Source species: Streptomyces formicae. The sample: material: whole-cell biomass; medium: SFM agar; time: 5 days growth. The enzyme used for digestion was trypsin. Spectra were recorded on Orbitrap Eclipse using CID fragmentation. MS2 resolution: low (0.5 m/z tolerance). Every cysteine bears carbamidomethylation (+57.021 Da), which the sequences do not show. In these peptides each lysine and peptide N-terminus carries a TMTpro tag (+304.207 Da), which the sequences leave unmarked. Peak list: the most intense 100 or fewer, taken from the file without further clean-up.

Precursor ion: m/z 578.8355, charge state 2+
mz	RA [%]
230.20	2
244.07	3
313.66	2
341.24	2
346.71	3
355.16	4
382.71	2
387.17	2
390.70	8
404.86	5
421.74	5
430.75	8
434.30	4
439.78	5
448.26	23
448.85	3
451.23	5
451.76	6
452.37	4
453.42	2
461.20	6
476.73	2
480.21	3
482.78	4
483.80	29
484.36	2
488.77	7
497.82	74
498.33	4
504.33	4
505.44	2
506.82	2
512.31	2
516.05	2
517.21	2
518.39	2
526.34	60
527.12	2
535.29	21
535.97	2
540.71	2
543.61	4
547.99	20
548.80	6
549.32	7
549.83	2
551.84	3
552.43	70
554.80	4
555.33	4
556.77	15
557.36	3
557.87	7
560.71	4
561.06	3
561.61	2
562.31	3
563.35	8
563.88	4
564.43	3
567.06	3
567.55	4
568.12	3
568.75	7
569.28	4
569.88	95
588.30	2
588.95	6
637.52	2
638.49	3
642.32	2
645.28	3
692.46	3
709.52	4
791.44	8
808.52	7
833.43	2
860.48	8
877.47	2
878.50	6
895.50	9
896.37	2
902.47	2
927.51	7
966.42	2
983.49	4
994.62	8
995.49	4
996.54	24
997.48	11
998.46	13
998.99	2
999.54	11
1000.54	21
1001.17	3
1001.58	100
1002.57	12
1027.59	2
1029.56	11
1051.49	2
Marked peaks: {"448.26": "y5", "549.32": "y6", "461.20": "b1", "709.52": "b3", "808.52": "b4", "895.50": "b5", "994.62": "b6", "497.82": "b6^2", "526.34": "b7^2", "692.46": "b3-NH3", "791.44": "b4-NH3", "877.47": "b5-H2O", "878.50": "b5-NH3", "569.88": "precursor-H2O^2", "896.37": "b5 M+1", "995.49": "b6 M+1"}
Putative peptide: RFTVSVGS (prob. 0.99)
Formula: C45[13C]7H86N12[15N]2O15
Theoretical neutral mass: 1155.6573 Da
Bonds covered: 7 of 7
From protein: GH64 domain-containing protein (KY5_7068c, A0A291QKP8)
Taxon: Streptomyces formicae
Residues whose order the peaks leave open: none